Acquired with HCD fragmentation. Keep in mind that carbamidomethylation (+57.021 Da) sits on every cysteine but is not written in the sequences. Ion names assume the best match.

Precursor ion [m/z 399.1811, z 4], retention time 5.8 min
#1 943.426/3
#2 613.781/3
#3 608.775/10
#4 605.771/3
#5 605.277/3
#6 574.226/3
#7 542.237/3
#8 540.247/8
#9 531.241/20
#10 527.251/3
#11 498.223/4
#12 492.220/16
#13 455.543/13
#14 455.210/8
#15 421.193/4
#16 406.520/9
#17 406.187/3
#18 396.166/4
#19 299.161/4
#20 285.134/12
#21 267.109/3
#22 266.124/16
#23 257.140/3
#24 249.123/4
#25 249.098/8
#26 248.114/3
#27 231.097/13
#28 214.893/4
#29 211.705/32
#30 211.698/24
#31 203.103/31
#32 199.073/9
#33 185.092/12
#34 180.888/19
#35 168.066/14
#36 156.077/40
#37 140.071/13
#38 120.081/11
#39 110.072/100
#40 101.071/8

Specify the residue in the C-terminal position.
H, histidine.

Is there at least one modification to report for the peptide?
No reportable modification.

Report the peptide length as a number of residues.
12 amino acid residues.

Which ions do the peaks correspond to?
mz,ion
156.077,y1
421.193,y3
540.247,y8²⁺
608.775,y9²⁺
406.187,y9³⁺
455.210,y10³⁺
498.223,y11³⁺
231.097,b2
266.124,y2-H2O
267.109,y2-NH3
531.241,y4-H2O
203.103,a2
257.140,int. FH-CO
285.134,int. FH
542.237,int. EFHQ
101.071,immonium Q
110.072,immonium H
120.081,immonium F
455.543,y10³⁺ isotope

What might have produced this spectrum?
TEFHQHQHQHQH
Match confidence: 0.99

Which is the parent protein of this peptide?
Autism susceptibility gene 2 protein (AUTS2, Q8WXX7), residues 522 to 533.